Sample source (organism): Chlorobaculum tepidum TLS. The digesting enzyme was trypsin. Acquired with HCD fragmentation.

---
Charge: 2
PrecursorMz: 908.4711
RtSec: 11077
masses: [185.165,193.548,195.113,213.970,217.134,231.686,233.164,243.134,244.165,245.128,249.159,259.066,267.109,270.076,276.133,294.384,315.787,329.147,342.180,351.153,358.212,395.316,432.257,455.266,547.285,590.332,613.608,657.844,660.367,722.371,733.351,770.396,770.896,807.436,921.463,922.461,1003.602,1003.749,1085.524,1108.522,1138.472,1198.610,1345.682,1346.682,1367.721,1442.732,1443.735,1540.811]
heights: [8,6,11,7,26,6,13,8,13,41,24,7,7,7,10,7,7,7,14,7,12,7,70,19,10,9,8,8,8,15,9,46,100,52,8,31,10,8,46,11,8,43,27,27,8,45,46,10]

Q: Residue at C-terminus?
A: Arginine [R].

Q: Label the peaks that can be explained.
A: 432.26 = y4; 547.29 = y5 +D; 660.37 = y6 +I; 807.44 = y7 +F; 922.46 = y8 +D; 1085.52 = y9 +Y; 1198.61 = y10 +L; 1345.68 = y11 +F; 1442.73 = y12 +P; 770.40 = y13 2+ +P; 249.16 = a2; 195.11 = int PP; 217.13 = int PF-CO; 245.13 = int PF; 342.18 = int PPF; 358.21 = int PFL; 455.27 = int PPFL; 733.35 = int PPFLYD; 1346.68 = y11 M+1; 1443.74 = y12 M+1

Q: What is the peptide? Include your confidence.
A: LYPPFLYDFIDSGLR
Probability: 99%

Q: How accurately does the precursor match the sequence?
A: Using the theoretical m/z of 908.4694, one obtains an error of +1.8 ppm.

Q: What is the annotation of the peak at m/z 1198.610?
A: m/z 1198.610 corresponds to y10, i.e. the last 10 residues (LYDFIDSGLR), charge 1+.

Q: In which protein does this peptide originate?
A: Nudix/MutT family protein (CT1802, Q8KBI5), residues 107 to 121.

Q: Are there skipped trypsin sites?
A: There are none.